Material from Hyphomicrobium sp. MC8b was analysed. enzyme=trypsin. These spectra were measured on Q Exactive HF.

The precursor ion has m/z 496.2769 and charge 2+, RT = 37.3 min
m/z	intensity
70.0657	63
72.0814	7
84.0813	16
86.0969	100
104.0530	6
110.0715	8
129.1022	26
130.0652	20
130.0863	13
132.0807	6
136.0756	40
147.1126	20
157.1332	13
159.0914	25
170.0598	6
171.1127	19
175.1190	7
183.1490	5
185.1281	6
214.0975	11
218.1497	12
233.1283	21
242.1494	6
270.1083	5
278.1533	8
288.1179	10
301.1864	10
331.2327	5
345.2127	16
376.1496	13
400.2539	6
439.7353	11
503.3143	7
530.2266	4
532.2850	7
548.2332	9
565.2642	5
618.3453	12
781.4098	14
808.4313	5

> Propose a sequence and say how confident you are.
- IPYDTAIAK: 99%

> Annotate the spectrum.
Imm-L/I = 86.0969, Imm-P = 70.0657, Imm-Y = 136.0756, y_1-H2O = 129.1022, y_1 = 147.1126, Imm-K-NH3 = 84.0813, y_7 = 781.4098, internal PYD = 376.1496, internal AI-CO = 157.1332, y_1-NH3 = 130.0863, y_2 = 218.1497, y_6 = 618.3453, y_8^2+ = 439.7353, internal DTA = 288.1179, internal PYDTA = 548.2332, y_5 = 503.3143, internal AI = 185.1281, a_2 = 183.1490, y_3 = 331.2327, internal DTA-H2O = 270.1083